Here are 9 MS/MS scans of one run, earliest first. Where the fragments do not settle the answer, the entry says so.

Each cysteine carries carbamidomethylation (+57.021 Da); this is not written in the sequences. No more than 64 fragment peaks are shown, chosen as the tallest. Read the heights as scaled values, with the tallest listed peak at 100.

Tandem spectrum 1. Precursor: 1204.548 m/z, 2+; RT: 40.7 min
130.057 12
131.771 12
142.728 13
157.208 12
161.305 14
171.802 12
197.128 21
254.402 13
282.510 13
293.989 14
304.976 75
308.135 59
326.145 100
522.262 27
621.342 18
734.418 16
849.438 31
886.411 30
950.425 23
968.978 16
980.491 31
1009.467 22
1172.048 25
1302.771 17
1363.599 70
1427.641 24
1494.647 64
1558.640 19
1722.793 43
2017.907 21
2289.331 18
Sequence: TSHPVVIDMPEHNPGQM[+15.9949]GGTMR via the M+1 peak (0.45); TSHPVVIDMPEHNPGQMGGTM[+15.9949]R via the M+1 peak (0.30); TSHPVVIDMPEHNP[+15.9949]GQMGGTMR via the M+1 peak (0.10)
Too few site-determining ions to place the modification firmly.
From protein: CTP synthase 1 (Ctps1, P70698)
Measured neutral mass: 2407.081 Da (M+1 peak)
Interpreted peaks, taking the likeliest candidate:
- PV internal, 197.13
- b3-H2O, 308.14
- b3, 326.15
- b5, 522.26
- b6, 621.34
- b7, 734.42
- b8, 849.44
- y9, 950.43
- b9, 980.49
- precursor-CH4SO++, 1172.05
- y13, 1427.64
- y14-CH4SO, 1494.65
- y14, 1558.64
- b16-NH3, 1722.79

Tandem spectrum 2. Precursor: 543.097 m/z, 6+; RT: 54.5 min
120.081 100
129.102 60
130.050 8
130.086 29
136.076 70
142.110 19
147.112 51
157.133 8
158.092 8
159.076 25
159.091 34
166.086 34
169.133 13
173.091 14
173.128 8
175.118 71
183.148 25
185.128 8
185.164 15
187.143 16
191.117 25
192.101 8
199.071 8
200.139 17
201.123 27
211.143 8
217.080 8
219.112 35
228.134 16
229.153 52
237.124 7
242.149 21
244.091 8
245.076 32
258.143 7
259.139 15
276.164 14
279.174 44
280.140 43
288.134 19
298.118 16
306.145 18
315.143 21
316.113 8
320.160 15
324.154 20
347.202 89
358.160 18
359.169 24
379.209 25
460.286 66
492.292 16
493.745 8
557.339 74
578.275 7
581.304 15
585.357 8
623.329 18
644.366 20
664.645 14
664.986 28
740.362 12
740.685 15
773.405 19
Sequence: AAHVLMPHESTVEHTHVDINEMESPLATR via the M+2 peak (0.95)
Molecular formula: C138H219N41O46S2
From protein: Cytosolic purine 5'-nucleotidase (Nt5c2, Q3V1L4)
Measured neutral mass: 3252.538 Da (M+2 peak)
Interpreted peaks:
- y1-NH3, 158.09
- y1, 175.12
- y2-NH3, 259.14
- y2, 276.16
- y5++, 279.17
- b3, 280.14
- y3, 347.20
- b4, 379.21
- y4, 460.29
- b5, 492.29
- b9++, 493.75
- y5, 557.34
- b6, 623.33
- y6, 644.37
- b18+++, 664.65
- b20+++, 740.36
- y7, 773.41

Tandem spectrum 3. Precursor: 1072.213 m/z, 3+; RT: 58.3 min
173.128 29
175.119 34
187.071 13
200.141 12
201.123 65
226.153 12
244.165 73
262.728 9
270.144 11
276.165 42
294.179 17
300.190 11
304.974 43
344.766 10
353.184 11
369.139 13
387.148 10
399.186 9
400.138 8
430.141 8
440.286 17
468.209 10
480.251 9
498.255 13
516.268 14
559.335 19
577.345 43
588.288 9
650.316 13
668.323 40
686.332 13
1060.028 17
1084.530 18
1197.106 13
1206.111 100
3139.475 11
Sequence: SLVSESTVPPVPTLGGKEEQGNSDLDHPVPK via the M+1 peak (0.60); something unlisted (0.40)
Measured neutral mass: 3213.617 Da (M+1 peak)
Interpreted peaks:
- a2, 173.13
- b2, 201.12
- y2-H2O, 226.15
- y2, 244.17
- VPP internal, 294.18
- b3, 300.19
- EEQ-H2O internal, 369.14
- EEQ internal, 387.15
- y4, 440.29
- b5-H2O, 498.26
- b5, 516.27
- y5, 577.35
- b7-H2O, 686.33
- y23-H2O++, 1197.11
- y23++, 1206.11

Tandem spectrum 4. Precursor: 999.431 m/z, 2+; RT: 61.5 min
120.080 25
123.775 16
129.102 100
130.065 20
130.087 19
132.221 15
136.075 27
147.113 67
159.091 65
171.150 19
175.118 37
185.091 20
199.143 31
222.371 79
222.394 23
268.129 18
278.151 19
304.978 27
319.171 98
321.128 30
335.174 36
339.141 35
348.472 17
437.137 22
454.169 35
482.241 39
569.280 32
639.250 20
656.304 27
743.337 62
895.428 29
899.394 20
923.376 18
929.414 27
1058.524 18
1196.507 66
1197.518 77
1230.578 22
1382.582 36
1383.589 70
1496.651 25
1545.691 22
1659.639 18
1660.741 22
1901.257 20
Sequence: SNHN[+0.9840]GQETSLWSSSFGMK (0.90)
Molecular formula: C84H124N24O31S
From protein: Glycerol-3-phosphate acyltransferase 2, mitochondrial (Gpat2, Q14DK4)
Measured neutral mass: 1996.847 Da
Interpreted peaks:
- Imm-F, 120.08
- y1-H2O, 129.10
- y1-NH3, 130.09
- y1, 147.11
- Imm-W, 159.09
- y2, 278.15
- b3-H2O, 321.13
- y3, 335.17
- b3, 339.14
- b4-NH3, 437.14
- b4, 454.17
- y4, 482.24
- y5, 569.28
- b6, 639.25
- y6, 656.30
- y7, 743.34
- y8, 929.41
- y11, 1230.58

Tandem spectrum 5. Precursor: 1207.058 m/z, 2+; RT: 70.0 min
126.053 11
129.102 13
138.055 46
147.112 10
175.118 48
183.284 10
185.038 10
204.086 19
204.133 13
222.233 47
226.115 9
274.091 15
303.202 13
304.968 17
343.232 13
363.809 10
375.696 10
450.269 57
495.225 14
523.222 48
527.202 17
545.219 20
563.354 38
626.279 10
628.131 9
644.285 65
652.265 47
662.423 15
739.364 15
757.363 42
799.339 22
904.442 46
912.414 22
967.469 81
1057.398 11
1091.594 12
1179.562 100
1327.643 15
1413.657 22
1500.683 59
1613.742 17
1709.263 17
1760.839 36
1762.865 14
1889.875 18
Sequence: EANAHEFISSFPDGYSTVVGER via the M+1 peak (0.90)
Molecular formula: C106H154N28O37
From protein: Mitochondrial potassium channel ATP-binding subunit (Abcb8, Q9CXJ4)
Measured neutral mass: 2412.101 Da (M+1 peak)
Interpreted peaks:
- y1, 175.12
- a5, 495.23
- b5, 523.22
- b6, 652.27
- b7, 799.34
- b8, 912.41
- y9, 967.47
- y11, 1179.56
- y13, 1413.66
- y14, 1500.68
- y16, 1760.84
- y17, 1889.88

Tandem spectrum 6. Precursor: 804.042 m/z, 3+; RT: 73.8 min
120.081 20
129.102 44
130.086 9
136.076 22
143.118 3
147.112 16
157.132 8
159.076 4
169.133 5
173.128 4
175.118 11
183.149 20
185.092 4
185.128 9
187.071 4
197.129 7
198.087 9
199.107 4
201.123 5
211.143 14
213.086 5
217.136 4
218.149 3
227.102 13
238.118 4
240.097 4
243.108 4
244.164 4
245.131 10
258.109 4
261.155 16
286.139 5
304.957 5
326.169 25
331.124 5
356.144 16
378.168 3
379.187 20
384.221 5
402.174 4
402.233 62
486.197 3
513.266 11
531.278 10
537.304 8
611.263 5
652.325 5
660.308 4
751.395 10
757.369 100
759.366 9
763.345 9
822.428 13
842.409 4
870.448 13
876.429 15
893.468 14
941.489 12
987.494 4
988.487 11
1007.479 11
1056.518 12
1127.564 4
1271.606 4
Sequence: MKN[+0.9840]GMTVLMMGSADALPEEPSAK via the M+1 peak (0.90)
Molecular formula: C100H169N25O35S4
From protein: Ubiquitin carboxyl-terminal hydrolase 14 (Usp14, Q9JMA1)
Measured neutral mass: 2409.104 Da (M+1 peak)
Interpreted peaks:
- y1-H2O, 129.10
- y1-NH3, 130.09
- y1, 147.11
- AL-CO internal, 157.13
- SA internal, 159.08
- LP-CO internal, 183.15
- PS internal, 185.09
- AL internal, 185.13
- AD internal, 187.07
- PE-CO internal, 199.11
- y2-NH3, 201.12
- LP internal, 211.14
- LM-CO internal, 217.14
- y2, 218.15
- PE internal, 227.10
- LM internal, 245.13
- ADA internal, 258.11
- GSAD internal, 331.12
- PEE internal, 356.14
- y7++, 379.19
- y4-H2O, 384.22
- y4, 402.23
- y5-H2O, 513.27
- y5, 531.28
- PEEPSA internal, 611.26
- y7, 757.37
- b7, 763.35
- y8, 870.45
- b8, 876.43
- y9, 941.49
- y10, 1056.52
- y11, 1127.56
- y13, 1271.61

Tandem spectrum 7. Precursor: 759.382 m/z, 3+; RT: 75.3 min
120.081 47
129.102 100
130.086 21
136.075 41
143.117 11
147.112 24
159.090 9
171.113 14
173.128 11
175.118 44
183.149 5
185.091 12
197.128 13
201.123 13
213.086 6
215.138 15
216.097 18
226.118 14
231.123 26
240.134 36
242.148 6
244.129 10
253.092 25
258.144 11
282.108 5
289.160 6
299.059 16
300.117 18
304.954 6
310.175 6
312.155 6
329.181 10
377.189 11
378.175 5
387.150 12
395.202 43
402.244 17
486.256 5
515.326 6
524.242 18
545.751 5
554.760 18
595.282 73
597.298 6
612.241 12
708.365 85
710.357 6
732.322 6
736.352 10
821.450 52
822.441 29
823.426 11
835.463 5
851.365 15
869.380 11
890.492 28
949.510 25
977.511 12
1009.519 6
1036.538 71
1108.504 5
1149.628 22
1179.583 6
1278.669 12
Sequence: EKHDMLDKEISQLIAEGYR via the M+1 peak (0.99)
Molecular formula: C98H159N27O33S
From protein: DNA repair protein SWI5 homolog (Swi5, Q8K3D3)
Measured neutral mass: 2275.124 Da (M+1 peak)
Interpreted peaks:
- Imm-Y, 136.08
- IS-CO internal, 173.13
- y1, 175.12
- IS internal, 201.12
- SQ internal, 216.10
- b2-H2O, 240.13
- QL internal, 242.15
- DK internal, 244.13
- HD internal, 253.09
- b2, 258.14
- ISQ internal, 329.18
- b3-H2O, 377.19
- b3-NH3, 378.18
- b3, 395.20
- LDKE internal, 486.26
- y4, 524.24
- b9-H2O++, 554.76
- y5, 595.28
- y6, 708.37
- y7, 821.45
- b7-H2O, 851.37
- b7, 869.38
- y8, 949.51
- y9, 1036.54
- b9-H2O, 1108.50
- y10, 1149.63
- y11, 1278.67

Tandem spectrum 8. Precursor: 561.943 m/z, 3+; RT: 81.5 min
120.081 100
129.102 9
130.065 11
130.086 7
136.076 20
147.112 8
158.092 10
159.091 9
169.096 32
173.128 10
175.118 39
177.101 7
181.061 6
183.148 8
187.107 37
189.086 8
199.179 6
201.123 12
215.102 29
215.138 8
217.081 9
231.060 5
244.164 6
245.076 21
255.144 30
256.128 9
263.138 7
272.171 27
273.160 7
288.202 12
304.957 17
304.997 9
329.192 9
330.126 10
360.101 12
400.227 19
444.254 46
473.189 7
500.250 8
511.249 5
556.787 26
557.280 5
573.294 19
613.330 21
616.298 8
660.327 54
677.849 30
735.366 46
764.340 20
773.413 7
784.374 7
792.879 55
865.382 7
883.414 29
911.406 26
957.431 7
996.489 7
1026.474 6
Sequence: unidentified
Measured neutral mass: 1682.807 Da

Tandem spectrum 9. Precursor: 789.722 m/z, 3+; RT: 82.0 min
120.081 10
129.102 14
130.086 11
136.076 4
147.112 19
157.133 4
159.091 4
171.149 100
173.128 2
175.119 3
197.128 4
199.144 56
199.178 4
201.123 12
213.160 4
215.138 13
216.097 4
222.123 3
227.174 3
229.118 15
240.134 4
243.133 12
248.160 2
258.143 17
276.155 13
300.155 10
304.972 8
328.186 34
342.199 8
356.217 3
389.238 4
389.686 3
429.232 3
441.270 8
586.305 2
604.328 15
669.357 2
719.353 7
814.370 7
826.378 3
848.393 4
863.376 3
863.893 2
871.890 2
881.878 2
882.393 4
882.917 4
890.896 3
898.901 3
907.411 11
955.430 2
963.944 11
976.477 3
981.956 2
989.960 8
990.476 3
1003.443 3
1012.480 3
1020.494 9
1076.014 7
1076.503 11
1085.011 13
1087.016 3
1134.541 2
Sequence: VVELLADIVQNSSLEDSQIEK with a calcium ion in place of two protons (+37.947 Da); the site is not settled (0.90)
From protein: Cytochrome b-c1 complex subunit 1, mitochondrial (Uqcrc1, Q9CZ13)
Measured neutral mass: 2366.144 Da
Interpreted peaks:
- y1-H2O, 129.10
- y1-NH3, 130.09
- y1, 147.11
- a2, 171.15
- SL-CO internal, 173.13
- b2, 199.14
- LL-CO internal, 199.18
- SL internal, 201.12
- IV internal, 213.16
- EL-CO internal, 215.14
- SQ internal, 216.10
- LL internal, 227.17
- VE internal, 229.12
- EL internal, 243.13
- y2-H2O, 258.14
- y2, 276.16
- b3, 328.19
- VEL internal, 342.20
- ELL internal, 356.22
- y3, 389.24
- b4, 441.27
- y5, 604.33
- y6, 719.35
- y7, 848.39
- y15-NH3++, 863.38
- y15++, 871.89
- y16-NH3++, 898.90
- y16++, 907.41
- y17-NH3++, 955.43
- y17++, 963.94
- y18++, 1020.49
- y19-H2O++, 1076.01
- y19-NH3++, 1076.50
- y19++, 1085.01
- y20++, 1134.54

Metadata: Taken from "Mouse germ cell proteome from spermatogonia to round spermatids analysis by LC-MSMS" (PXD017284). Species sampled: Mus musculus. Sample conditions: material: male germ cells; fraction: fraction 2. Proteins were cut into peptides with trypsin. The mass spectrometer used was Q Exactive HF, with HCD as the fragmentation method.